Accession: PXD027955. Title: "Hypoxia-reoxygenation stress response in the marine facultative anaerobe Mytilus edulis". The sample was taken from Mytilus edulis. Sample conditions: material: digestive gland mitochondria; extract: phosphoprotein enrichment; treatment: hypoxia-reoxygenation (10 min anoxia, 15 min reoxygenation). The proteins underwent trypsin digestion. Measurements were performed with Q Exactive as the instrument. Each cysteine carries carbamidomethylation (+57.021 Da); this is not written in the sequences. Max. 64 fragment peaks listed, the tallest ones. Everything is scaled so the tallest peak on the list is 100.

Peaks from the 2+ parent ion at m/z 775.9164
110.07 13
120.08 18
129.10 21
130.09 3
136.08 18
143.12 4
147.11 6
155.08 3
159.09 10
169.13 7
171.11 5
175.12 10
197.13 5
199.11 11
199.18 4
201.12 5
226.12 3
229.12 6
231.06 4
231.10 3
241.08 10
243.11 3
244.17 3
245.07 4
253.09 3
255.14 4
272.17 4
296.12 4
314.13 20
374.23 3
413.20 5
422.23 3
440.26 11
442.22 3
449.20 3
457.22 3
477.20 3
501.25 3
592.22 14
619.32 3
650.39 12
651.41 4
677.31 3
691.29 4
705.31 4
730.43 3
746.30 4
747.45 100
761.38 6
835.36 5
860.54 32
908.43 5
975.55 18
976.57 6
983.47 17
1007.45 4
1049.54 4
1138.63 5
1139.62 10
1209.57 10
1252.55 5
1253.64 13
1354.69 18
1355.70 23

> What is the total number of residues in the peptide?
Its length is 14 residues.

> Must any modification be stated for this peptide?
None to report.

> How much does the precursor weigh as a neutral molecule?
Result 1549.818 Da; calc: (m/z − 1.00728) × 2.

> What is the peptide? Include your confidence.
VPTDYDLPPLPAPR (0.99)

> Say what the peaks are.
ion	m/z
y7	747.45
y8	860.54
int. PTD	314.13
y12	1354.69
y9	975.55
imm Y	136.08
int. PTDYD	592.22
y11	1253.64
y6	650.39
y4	440.26
int. PT	199.11
y1	175.12
a2	169.13
int. DL	229.12
b2	197.13
int. PT-28	171.11
int. DL-28	201.12
y10	1138.63
b4	413.20
b6	691.29
int. PTDYDL	705.31
y2	272.17
y2-17	255.14
int. PTD-18	296.12
y7-17	730.43
y7^2	374.23

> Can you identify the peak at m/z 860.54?
The peak at m/z 860.54 is y8: the last 8 residues (LPPLPAPR), charge 1+.

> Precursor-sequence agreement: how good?
The calculated value is m/z 775.9143, and the resulting error is +2.7 ppm.

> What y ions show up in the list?
y1, y2, y4, y6, y7, y8, y9, y10, y11 and y12.

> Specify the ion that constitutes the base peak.
The annotation at m/z 747.45 is y7, which stands for the last 7 residues (PPLPAPR), charge 1+.